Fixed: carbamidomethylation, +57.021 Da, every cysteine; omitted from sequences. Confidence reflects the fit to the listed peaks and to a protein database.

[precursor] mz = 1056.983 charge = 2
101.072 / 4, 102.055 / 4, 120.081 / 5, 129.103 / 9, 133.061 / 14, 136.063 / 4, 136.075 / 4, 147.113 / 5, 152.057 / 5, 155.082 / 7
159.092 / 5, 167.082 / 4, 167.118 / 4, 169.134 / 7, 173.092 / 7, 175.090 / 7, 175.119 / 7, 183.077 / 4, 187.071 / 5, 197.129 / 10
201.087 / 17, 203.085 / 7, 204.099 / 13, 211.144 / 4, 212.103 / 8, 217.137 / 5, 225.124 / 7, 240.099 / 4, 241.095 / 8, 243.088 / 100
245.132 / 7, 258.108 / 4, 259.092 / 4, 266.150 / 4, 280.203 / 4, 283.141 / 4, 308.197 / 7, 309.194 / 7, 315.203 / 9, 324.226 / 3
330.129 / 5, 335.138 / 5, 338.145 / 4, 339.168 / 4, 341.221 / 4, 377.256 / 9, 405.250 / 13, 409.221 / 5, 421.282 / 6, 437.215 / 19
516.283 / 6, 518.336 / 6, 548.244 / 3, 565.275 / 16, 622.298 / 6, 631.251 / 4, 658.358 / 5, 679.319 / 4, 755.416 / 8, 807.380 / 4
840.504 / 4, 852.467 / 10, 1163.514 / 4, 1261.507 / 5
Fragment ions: 133.061: y1, 204.099: y2, 335.138: y3, 658.358: y6, 755.416: y7, 852.467: y8, 1261.507: b15, 187.071: y2-NH3, 241.095: b4-H3PO4, 338.145: b5-H3PO4, 437.215: b6-H3PO4, 565.275: b7-H3PO4, 622.298: b8-H3PO4, 679.319: b9-H3PO4, 807.380: b10-H3PO4, 1163.514: b15-H3PO4, 212.103: int(GGP), 308.197: int(PPL), 405.250: int(PPPL), 421.282: int(PPLL), 518.336: int(PPPLL), 101.072: immonium Q
Assignment: GGGS[Phospho]PVQGGQGQGGGPPPLLMAN
How sure: confident, 99%
Theoretical neutral mass: 2111.9460 Da | Matched intensity: 35% | Protein: Phospholipid-binding protein (NCU02026, Q1K923) | Taxon: Neurospora crassa | Specificity: one end was not made by the enzyme

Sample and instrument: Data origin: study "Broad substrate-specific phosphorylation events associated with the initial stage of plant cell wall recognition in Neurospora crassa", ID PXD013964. Taxon: Neurospora crassa. Peptides were generated by digestion with trypsin. The mass spectrometer was Q Exactive.